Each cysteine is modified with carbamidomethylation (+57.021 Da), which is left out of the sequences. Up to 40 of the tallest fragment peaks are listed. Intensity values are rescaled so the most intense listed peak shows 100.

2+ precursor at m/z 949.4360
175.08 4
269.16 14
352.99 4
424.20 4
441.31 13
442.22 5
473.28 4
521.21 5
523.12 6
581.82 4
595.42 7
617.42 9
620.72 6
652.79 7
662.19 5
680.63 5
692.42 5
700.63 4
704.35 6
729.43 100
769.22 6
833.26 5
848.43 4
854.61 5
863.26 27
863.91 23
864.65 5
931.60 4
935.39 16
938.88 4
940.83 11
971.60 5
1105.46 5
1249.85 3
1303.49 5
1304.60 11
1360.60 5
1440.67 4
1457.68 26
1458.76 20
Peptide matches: {"GDPGNPGPTGISGSSGSP[Oxidation]GQR": "likely"}
Explained peaks:
175.08 4 y1
269.16 14 unknown
352.99 4 unknown
424.20 4 b5-NH3
441.31 13 b5
442.22 5 unknown
473.28 4 y4
521.21 5 b6-NH3
523.12 6 unknown
581.82 4 unknown
595.42 7 b7
617.42 9 y6
620.72 6 unknown
652.79 7 unknown
662.19 5 unknown
680.63 5 unknown
692.42 5 b8
700.63 4 unknown
704.35 6 y7
729.43 100 y16 2+
769.22 6 unknown
833.26 5 unknown
848.43 4 y9
854.61 5 y19-H2O 2+
863.26 27 unknown
863.91 23 y19 2+
864.65 5 unknown
931.60 4 unknown
935.39 16 y10
938.88 4 unknown
940.83 11 prec-H2O 2+
971.60 5 unknown
1105.46 5 y12
1249.85 3 unknown
1303.49 5 unknown
1304.60 11 unknown
1360.60 5 y15
1440.67 4 y16-NH3
1457.68 26 y16
1458.76 20 y16 isotope

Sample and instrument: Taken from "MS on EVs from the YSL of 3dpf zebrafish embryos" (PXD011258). Sampled organism(s): Danio rerio. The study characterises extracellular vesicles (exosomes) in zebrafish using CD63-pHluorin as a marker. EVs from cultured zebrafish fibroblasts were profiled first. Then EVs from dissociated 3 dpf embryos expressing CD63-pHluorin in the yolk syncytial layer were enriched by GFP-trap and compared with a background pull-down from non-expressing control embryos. The protease used was trypsin. Spectra were acquired by HCD fragmentation; the instrument was LTQ Orbitrap. Expect fragment mass errors of up to 0.5 m/z.